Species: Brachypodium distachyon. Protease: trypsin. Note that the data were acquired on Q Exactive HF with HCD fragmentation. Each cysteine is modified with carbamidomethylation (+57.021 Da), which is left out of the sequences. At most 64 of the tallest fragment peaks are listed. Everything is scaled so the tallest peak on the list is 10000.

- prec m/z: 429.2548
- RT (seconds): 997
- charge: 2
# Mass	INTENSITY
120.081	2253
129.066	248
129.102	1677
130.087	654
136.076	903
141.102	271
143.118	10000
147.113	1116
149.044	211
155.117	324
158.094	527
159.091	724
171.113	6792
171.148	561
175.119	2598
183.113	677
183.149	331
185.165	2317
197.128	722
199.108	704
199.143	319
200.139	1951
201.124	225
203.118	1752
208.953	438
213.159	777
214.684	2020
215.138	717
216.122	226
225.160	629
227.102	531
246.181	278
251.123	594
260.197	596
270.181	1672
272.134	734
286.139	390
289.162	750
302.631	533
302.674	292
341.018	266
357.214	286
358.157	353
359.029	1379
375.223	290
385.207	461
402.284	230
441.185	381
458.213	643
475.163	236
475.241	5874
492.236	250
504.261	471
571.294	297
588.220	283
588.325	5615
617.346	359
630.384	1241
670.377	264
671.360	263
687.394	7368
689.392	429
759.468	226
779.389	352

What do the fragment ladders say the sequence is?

Precursor m/z 429.2548, charge 2+, neutral mass 856.495 Da.

y ladder (C-terminus first), start = water + proton (19.018):
y1 175.119: +156.101 = R
y2 289.162: +114.043 = N
y3 475.241: +186.079 = W
y4 588.325: +113.084 = L/I
y5 687.394: +99.069 = V
Taking the last y ion from MH+ leaves 170.11 = maybe A + V, or G + L/I; order not shown

b ions read from the N-terminal end; the starting point is a proton (1.007):
b2 171.113: +170.106 = maybe A + V, or G + L/I; order not shown
b3 270.181: +99.068 = V

So far the sequence reads <170.106>VLWNR, with masses in place of the unread parts. I and L are not distinguished.

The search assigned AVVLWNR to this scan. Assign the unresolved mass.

The gap of 170.106 is AV, calculated 170.106.
Total: 856.492 Da calculated, 856.495 Da from the precursor.

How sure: secure
Fragment annotation: y1 (175.119), y2 (289.162), y3 (475.241), y4 (588.325), y5 (687.394), b2 (171.113), b3 (270.181), y1-NH3 (158.094), y2-NH3 (272.134), y3-NH3 (458.213), y4-NH3 (571.294), a2 (143.118), VV-CO internal (171.148), VL-CO internal (185.165), VV internal (199.143), VL internal (213.159), imm. W (159.091)